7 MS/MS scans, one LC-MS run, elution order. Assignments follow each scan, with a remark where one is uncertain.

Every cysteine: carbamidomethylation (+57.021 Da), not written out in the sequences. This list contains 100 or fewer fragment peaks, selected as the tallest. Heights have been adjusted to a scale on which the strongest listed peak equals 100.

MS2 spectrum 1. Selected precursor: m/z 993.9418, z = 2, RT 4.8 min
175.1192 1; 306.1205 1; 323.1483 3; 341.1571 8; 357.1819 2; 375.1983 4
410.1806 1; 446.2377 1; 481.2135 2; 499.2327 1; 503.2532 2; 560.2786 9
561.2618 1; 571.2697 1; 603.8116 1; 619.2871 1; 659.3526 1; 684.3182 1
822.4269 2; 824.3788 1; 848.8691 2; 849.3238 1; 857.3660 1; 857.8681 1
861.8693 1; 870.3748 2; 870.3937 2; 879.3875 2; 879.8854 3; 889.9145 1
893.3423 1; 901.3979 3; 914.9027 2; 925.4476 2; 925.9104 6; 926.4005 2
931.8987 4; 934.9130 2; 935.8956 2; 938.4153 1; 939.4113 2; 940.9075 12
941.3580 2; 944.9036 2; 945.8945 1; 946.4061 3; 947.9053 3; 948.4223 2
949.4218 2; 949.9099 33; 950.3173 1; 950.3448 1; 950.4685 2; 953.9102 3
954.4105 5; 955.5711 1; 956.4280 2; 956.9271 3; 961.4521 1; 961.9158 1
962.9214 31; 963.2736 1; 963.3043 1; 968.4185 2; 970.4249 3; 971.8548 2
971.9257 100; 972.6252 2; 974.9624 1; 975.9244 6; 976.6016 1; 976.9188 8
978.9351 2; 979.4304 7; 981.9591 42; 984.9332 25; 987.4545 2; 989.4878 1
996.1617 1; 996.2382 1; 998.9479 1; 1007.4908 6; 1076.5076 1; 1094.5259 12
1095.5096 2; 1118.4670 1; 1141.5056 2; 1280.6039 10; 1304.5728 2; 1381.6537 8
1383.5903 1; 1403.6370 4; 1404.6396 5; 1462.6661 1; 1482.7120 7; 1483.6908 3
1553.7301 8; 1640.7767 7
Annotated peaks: -
Shortlist: unassigned

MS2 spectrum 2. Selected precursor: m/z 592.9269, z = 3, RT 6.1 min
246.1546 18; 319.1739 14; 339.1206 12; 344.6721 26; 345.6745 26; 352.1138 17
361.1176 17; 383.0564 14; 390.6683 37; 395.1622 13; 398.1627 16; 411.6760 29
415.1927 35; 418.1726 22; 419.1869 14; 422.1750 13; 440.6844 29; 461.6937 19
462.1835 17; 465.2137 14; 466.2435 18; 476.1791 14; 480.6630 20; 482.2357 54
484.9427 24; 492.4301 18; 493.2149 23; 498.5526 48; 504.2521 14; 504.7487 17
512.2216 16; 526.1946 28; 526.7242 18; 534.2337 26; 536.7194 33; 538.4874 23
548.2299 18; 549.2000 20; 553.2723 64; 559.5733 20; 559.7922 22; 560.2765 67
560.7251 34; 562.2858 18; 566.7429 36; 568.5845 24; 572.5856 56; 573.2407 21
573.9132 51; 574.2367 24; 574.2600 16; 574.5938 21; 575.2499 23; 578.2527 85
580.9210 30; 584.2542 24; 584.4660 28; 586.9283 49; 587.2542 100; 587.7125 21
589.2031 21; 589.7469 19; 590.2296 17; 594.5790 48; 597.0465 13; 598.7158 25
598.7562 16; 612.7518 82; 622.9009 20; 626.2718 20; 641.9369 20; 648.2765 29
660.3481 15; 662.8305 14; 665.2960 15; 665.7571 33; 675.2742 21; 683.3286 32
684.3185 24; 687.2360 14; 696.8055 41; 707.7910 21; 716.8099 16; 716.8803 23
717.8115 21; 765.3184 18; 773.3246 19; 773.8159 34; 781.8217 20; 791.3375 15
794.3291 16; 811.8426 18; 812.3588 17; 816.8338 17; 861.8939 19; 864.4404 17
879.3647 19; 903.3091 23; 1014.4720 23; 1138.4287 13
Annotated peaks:
319.1739	y3
482.2357	y4
553.2723	y5
526.1946	y9++
696.8055	y12++
498.5526	y13+++
811.8426	y14++
573.9132	y15+++
465.2137	y4-NH3
665.2960	y6-NH3
574.2367	y10-NH3++
586.9283	p-H2O+++
587.2542	p-NH3+++
Shortlist:
1. GPETVELTTEEAYSGR with a calcium ion in place of two protons (+37.947 Da) (unlocalised) | 0.35
2. other | 0.65

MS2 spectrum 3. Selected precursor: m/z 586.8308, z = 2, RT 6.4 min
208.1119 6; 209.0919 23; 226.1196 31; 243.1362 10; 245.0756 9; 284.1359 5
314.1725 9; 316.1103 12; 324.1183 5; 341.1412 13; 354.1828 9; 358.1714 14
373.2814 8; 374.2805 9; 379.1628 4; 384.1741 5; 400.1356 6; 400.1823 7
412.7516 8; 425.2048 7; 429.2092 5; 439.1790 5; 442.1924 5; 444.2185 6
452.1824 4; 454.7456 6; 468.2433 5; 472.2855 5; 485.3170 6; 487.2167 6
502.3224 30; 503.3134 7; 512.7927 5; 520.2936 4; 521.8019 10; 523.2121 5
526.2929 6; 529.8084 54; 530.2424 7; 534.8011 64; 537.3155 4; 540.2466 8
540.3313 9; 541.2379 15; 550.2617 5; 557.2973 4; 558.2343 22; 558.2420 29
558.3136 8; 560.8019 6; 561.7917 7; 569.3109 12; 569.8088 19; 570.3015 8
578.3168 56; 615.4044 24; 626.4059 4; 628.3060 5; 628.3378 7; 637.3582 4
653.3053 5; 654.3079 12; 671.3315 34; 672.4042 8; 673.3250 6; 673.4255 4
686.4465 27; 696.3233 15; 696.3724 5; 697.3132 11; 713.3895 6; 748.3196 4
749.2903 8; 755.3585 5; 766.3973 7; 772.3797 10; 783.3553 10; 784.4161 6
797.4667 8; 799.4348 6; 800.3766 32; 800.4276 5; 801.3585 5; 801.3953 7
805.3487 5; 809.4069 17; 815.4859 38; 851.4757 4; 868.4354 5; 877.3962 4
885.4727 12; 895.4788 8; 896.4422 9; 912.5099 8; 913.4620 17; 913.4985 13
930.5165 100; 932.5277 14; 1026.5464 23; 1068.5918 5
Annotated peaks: -
Shortlist: unidentified

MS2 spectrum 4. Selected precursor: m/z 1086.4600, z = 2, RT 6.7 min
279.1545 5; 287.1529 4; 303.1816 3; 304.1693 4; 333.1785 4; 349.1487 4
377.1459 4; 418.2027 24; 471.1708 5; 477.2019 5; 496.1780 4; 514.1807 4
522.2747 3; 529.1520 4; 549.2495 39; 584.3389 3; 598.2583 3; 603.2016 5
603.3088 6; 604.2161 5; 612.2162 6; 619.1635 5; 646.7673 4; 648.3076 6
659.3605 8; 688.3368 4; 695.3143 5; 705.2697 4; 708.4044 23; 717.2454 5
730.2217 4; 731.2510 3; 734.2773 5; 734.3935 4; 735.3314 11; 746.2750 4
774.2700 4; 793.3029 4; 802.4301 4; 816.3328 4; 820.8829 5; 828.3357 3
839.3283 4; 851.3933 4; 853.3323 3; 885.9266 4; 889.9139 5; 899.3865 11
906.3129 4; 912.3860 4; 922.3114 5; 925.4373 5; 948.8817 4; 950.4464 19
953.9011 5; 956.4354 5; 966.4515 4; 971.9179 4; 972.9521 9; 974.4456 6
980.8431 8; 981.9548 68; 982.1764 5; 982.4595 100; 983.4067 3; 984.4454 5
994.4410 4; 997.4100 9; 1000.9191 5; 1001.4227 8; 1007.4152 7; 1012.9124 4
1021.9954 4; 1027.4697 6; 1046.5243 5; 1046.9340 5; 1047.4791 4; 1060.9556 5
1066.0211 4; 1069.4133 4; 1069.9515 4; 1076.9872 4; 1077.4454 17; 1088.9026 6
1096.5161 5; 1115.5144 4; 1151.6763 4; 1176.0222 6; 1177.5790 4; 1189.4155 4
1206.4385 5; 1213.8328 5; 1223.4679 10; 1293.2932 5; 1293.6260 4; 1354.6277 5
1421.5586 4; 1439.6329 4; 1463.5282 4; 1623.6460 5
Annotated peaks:
303.1816	y2
418.2027	y3
549.2495	y4
648.3076	y5
735.3314	y6
950.4464	y8
971.9179	y16++
377.1459	b3
734.2773	b6
1623.6460	b14
603.2016	b5-NH3
717.2454	b6-NH3
774.2700	b7-NH3
349.1487	a3
1077.4454	p-H2O++
Shortlist:
1. DNFQDNGNW(+31.99)VSQSVMDQR | 0.85
2. other | 0.15
PTMs: dioxidation on W9
Cleavages seen: 9 of 17

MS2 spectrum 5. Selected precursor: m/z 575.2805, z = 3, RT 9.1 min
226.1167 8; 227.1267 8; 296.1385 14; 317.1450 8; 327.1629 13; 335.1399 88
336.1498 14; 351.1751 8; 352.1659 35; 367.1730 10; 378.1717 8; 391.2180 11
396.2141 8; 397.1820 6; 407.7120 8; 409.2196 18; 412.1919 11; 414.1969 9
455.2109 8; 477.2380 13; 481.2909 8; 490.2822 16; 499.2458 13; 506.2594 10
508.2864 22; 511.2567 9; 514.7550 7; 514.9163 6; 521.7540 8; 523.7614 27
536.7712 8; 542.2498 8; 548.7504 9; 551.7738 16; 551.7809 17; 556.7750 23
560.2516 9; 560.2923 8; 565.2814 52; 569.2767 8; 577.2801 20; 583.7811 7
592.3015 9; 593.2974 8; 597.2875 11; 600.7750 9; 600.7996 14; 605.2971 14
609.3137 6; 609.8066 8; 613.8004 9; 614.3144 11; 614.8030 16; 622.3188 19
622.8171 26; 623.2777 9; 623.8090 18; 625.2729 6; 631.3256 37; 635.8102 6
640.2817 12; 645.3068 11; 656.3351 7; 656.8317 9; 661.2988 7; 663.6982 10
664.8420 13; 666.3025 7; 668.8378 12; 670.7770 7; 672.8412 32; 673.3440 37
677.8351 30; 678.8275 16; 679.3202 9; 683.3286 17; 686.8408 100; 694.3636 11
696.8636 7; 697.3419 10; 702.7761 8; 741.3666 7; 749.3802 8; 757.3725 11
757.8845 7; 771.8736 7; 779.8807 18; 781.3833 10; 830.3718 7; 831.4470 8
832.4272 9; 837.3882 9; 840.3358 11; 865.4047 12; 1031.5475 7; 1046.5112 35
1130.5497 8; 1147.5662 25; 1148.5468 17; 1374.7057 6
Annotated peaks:
352.1659	y2
577.2801	y4
296.1385	b3
409.2196	b4
508.2864	b5
694.3636	b6
1046.5112	b9
523.7614	b9++
1147.5662	b10
622.8171	b11++
686.8408	b12++
779.8807	b13++
560.2516	y4-NH3
661.2988	y5-NH3
490.2822	b5-H2O
514.7550	b9-H2O++
1130.5497	b10-NH3
565.2814	b10-H2O++
613.8004	b11-H2O++
677.8351	b12-H2O++
569.2767	p-H2O+++
317.1450	internal SQT
414.1969	internal SQTP
Shortlist:
1. GHTLVWHSQTPQWF | 0.99
PTMs: none
Cleavages seen: 9 of 13

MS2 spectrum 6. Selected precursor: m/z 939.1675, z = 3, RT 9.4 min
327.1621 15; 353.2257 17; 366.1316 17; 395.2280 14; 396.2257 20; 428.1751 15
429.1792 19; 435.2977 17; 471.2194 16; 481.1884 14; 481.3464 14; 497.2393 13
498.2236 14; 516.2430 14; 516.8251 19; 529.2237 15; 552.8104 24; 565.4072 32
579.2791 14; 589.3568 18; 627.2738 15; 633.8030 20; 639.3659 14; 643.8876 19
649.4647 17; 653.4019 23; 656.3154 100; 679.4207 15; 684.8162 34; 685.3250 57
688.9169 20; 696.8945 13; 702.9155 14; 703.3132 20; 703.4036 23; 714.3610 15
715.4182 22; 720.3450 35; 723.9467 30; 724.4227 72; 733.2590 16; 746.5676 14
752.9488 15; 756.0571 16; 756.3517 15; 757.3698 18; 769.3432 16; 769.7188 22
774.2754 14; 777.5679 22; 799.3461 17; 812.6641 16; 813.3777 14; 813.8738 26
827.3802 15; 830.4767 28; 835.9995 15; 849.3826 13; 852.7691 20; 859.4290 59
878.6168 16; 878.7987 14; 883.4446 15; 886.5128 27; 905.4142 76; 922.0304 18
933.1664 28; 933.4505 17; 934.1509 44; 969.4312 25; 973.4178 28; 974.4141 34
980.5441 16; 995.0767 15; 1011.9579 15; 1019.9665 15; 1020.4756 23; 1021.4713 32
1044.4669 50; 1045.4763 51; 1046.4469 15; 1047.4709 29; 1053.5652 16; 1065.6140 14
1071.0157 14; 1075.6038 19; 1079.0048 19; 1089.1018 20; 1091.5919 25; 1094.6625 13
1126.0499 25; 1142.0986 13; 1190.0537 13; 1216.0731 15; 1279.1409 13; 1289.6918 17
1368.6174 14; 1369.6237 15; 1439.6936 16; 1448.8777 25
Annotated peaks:
395.2280	y3
973.4178	y8
1044.4669	y9
579.2791	y10++
656.3154	y12++
1368.6174	y13
684.8162	y13++
1439.6936	y14
720.3450	y14++
813.3777	y16++
969.4312	y19++
1019.9665	y20++
1126.0499	y22++
565.4072	b5
777.5679	b7
878.6168	b8
653.4019	b12++
688.9169	b13++
724.4227	b14++
752.9488	b15++
886.5128	b18++
922.0304	b19++
1279.1409	y25-NH3++
435.2977	b4-NH3
715.4182	b14-H2O++
933.1664	p-H2O+++
428.1751	internal PNTN(+0.98)
813.8738	y16++ 13C
974.4141	y8 13C
1020.4756	y20++ 13C
1045.4763	y9 13C
1369.6237	y13 13C
Shortlist:
1. IKPLIIVTPNTN(+0.98)AAGPGIADGYENFTK | 0.50
2. IKPLIIVTPN(+0.98)TNAAGPGIADGYENFTK | 0.25
3. other | 0.25
These differ only in where the modification sits.

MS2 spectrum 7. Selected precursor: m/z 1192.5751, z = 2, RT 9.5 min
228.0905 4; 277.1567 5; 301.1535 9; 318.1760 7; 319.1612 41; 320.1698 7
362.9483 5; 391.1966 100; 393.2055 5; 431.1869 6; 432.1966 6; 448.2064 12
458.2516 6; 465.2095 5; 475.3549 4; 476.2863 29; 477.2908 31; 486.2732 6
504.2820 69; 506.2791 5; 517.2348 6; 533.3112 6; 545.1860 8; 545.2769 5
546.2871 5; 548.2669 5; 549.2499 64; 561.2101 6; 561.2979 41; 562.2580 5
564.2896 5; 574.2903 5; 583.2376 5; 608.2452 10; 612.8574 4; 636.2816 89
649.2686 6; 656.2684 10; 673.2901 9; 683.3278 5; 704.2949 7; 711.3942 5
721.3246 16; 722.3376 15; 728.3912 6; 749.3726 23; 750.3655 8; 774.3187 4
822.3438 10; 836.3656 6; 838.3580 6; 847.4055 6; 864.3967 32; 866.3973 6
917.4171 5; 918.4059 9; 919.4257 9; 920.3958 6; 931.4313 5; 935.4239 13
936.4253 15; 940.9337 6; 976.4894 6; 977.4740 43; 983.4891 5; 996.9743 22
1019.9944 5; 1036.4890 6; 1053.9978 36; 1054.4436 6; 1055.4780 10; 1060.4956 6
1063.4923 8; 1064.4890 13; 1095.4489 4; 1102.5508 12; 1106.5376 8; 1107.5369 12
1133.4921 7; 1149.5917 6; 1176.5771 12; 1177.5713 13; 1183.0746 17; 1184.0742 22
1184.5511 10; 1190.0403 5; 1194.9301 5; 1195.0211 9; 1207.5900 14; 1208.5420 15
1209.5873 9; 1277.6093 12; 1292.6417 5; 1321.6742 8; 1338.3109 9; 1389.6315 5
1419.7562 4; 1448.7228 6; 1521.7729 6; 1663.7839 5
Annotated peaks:
319.1612	y3
448.2064	y4
549.2499	y5
636.2816	y6
749.3726	y7
864.3967	y8
977.4740	y9
1106.5376	y10
1207.5900	y11
1448.7228	y13
996.9743	y18++
1053.9978	y19++
277.1567	b2
391.1966	b3
504.2820	b4
561.2979	b5
721.3246	b6
836.3656	b7
935.4239	b8
1063.4923	b9
1176.5771	b10
1277.6093	b11
301.1535	y3-H2O
931.4313	y17-H2O++
486.2732	b4-H2O
704.2949	b6-NH3
917.4171	b8-H2O
918.4059	b8-NH3
1389.6315	b12-NH3
476.2863	a4
533.3112	a5
1183.0746	p-H2O++
936.4253	b8 13C
1064.4890	b9 13C
1107.5369	y10 13C
1177.5713	b10 13C
Shortlist:
1. YINIGCDVQITELDISTEN(+0.98)GK selected as M+1 | 0.90
PTMs: deamidation on N19
Cleavages seen: 17 of 20

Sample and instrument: The sample is from Acetivibrio thermocellus DSM 2360. Sample details: strain: DSM 2360; material: secretome; medium: MTC medium with cellobiose. Digestion: trypsin. These spectra were measured on timsTOF HT.